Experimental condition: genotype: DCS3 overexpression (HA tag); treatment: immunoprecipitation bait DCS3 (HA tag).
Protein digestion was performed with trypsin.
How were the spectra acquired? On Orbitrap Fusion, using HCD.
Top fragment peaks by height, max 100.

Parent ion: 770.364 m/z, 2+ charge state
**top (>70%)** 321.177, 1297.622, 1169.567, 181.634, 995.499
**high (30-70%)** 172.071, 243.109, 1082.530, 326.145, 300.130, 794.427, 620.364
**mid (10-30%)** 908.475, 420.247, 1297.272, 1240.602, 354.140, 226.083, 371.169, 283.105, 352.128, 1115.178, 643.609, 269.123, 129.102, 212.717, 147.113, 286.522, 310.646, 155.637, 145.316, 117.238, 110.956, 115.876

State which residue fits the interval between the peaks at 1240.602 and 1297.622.
For a gap of 57.020, the match is glycine (G), with residue mass 57.021.

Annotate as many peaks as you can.
147.113 y1, 321.177 y3, 420.247 y4, 620.364 y6, 794.427 y8, 908.475 y9, 995.499 y10, 1082.530 y11, 1169.567 y12, 1240.602 y13, 1297.622 y14, 172.071 b2, 243.109 b3, 300.130 b4, 371.169 b5, 129.102 y1-H2O, 226.083 b3-NH3, 283.105 b4-NH3, 354.140 b5-NH3

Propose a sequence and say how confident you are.
NGAGASSSNSSSLVSSK
Confidence: 0.99

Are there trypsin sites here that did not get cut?
The peptide contains none.

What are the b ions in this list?
b2, b3, b4 and b5.